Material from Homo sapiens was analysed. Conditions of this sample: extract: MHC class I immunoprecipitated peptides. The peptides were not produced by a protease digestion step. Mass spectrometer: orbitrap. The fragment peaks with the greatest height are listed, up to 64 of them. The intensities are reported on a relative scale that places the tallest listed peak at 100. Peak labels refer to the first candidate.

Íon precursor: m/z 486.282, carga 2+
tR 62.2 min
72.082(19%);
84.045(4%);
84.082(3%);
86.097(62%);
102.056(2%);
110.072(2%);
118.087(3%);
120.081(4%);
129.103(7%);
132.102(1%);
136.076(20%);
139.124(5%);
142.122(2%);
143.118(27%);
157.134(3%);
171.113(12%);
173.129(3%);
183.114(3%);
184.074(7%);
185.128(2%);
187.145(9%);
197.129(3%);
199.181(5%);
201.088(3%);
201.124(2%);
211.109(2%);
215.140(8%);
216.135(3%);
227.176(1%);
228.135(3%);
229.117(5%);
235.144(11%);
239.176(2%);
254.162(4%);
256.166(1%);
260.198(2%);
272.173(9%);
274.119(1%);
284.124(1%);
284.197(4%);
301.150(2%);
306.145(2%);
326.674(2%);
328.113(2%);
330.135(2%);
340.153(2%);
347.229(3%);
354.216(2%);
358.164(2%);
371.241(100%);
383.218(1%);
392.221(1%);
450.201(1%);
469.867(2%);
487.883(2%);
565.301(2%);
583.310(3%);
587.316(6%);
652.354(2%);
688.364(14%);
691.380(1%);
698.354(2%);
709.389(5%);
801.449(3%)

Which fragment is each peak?
| m/z | ion |
|---|---|
| 72.082 | imm V |
| 86.097 | imm L/I |
| 118.087 | y(1)+ |
| 143.118 | a(2)+ |
| 171.113 | b(2)+ |
| 187.145 | int. LT-CO |
| 197.129 | int. LT-H2O |
| 199.181 | int. LL-CO |
| 215.140 | int. LT |
| 227.176 | int. LL |
| 254.162 | int. PR |
| 284.197 | b(3)+ |
| 354.216 | y(3)-NH3+ |
| 371.241 | y(3)+ |
| 392.221 | y(7)-H2O++ |
| 583.310 | b(6)-H2O+ |
| 587.316 | y(5)+ |
| 688.364 | y(6)+ |
| 801.449 | y(7)+ |

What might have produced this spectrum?
GLLTTDPRV (near certain, 98%)

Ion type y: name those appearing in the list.
y1, y3, y5, y6 and y7.

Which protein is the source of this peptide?
Small ribosomal subunit protein uS9m (MRPS9, P82933), residues 368 to 376.

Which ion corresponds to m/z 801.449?
m/z: 801.449 | Ion: y(7)+ | Description: the last 7 residues (LTTDPRV), charge 1+